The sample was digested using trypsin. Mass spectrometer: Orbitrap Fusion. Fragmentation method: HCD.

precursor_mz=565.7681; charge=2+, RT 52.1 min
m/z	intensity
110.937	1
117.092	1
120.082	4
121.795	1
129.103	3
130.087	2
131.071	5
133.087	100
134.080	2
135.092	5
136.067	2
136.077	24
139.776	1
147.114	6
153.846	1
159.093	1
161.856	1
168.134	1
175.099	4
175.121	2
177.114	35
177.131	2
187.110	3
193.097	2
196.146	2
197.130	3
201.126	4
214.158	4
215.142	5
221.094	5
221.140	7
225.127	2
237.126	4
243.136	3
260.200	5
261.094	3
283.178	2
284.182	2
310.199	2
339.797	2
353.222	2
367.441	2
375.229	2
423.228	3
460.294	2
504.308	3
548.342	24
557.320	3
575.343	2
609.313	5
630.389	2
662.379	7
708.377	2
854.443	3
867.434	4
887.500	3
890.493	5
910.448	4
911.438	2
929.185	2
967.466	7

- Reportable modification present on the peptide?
  Negative.

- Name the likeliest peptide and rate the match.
  * YGSDVWFEK: 99%

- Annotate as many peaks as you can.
  120.08 = immonium F | 129.10 = y1-H2O | 130.09 = y1-NH3 | 136.08 = immonium Y | 147.11 = y1 | 159.09 = immonium W | 193.10 = a2 | 221.09 = b2 | 423.23 = y3 | 609.31 = y4 | 708.38 = y5 | 910.45 = y7 | 967.47 = y8

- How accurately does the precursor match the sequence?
  Using the theoretical m/z of 565.7613, one obtains an error of +12.0 ppm.

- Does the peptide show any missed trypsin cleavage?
  No missed sites.

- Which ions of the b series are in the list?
  b2.